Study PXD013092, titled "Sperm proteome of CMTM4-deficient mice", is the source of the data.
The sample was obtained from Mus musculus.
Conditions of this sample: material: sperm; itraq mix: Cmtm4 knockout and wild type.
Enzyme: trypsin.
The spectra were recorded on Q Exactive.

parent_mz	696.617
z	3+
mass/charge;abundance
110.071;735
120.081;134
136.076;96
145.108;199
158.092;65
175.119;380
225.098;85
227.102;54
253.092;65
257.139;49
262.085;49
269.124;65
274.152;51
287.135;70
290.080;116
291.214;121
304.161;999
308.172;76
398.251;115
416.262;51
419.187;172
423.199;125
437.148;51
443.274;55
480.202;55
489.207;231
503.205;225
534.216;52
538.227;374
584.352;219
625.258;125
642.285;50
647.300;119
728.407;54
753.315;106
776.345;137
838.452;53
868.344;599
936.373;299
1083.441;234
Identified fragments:
175.119: y1+ +R
304.161: y2+ +E
419.187: y3+ +D
534.216: y4+ +D
647.300: y5+ +L
776.345: y6+ +E
936.373: y7+ +C(+57.02)
1083.441: y8+ +F
308.172: b1+ +(+144.10)-Y
423.199: b2+ +D
538.227: b3+ +D
625.258: b4+ +S
753.315: b5+ +Q
868.344: b6+ +D
503.205: b7++ +H
158.092: y1-NH3+
287.135: y2-NH3+
225.098: int. DH-CO
253.092: int. DH
262.085: int. C(+57.02)E-CO
290.080: int. C(+57.02)E
437.148: int. FC(+57.02)E
110.071: H immonium
120.081: F immonium
136.076: Y immonium
145.108: tag ion
Proposed peptide: (+144.10)-YDDSQDHFC(+57.02)ELDDER (high)
Modifications: an iTRAQ 4-plex tag on the N-terminus and carbamidomethylation on C9 | Molecular formula: C83[13C]3H122N23[15N]O35S | Monoisotopic mass: 2086.8296 Da | Share of listed intensity explained: 82% | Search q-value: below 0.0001 | Protein match: ERO1-like protein beta (Ero1b, Q8R2E9) | Residues: 157-171 | Protein's organism: Mus musculus | Neutral mass: 2086.829 Da